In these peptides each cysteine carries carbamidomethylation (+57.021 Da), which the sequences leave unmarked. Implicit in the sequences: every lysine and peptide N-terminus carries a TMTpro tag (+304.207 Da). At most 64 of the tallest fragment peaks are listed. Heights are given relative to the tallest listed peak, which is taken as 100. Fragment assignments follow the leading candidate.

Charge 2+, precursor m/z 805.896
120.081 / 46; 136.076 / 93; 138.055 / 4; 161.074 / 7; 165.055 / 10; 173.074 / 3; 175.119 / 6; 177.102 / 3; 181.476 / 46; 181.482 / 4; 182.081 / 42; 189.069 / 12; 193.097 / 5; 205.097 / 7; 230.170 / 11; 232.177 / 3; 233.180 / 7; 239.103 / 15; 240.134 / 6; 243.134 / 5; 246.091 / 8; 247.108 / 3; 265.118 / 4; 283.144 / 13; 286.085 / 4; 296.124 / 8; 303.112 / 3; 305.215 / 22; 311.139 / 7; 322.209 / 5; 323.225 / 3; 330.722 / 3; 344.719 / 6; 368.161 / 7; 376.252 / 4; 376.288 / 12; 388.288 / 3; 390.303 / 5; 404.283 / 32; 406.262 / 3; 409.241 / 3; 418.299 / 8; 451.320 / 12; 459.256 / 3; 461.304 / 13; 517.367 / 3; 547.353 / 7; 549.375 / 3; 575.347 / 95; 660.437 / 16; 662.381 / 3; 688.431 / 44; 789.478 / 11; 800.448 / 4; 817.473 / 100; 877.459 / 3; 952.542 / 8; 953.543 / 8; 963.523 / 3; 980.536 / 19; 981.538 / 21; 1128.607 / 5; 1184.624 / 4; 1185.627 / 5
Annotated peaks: 182.081 y1 +Y; 239.103 y2 +G; 296.124 y3 +G; 404.283 b1 +V; 461.304 b2 +G; 575.347 b3 +N; 688.431 b4 +I; 817.473 b5 +E; 980.536 b6 +Y; 1184.624 b8 +FG; 800.448 b5-17; 376.288 a1; 547.353 a3; 660.437 a4; 789.478 a5; 952.542 a6; 161.074 internal GM-28; 177.102 internal FG-28; 189.069 internal GM; 205.097 internal FG; 243.134 internal IE; 246.091 internal GMG; 283.144 internal YF-28; 303.112 internal GMGG; 311.139 internal YF; 368.161 internal YFG; 120.081 imm(F); 136.076 imm(Y); 305.215 tag ion; 953.543 a6 isotope; 981.538 b6 isotope; 1185.627 b8 isotope
Possible peptides: {"VGNIEYFGMGGY": 0.99}
Elemental formula: C68[13C]7H108N14[15N]2O21S | Calculated mass: 1609.7771 Da | Matched intensity: 79% | Cleavages seen: 10 of 11 | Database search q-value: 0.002 | From protein: Sodium/potassium-transporting ATPase subunit beta-1 (Atp1b1, P14094) | Residues: 225-236 | Protein's organism: Mus musculus | Residues the ladder does not order: F7-G8

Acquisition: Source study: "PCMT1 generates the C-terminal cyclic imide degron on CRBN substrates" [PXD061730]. Species listed for the study: Homo sapiens and Mus musculus. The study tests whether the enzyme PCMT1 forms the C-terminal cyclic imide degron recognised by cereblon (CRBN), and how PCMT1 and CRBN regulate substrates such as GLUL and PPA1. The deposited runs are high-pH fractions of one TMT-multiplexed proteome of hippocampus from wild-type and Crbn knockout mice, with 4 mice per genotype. Sample details: run type: fraction series; material: hippocampus; tmt channels: wild type and Crbn knockout mice (4 each); fraction: 14. Protein cleavage by trypsin. Instrument used: Orbitrap Eclipse. Fragmentation used: HCD.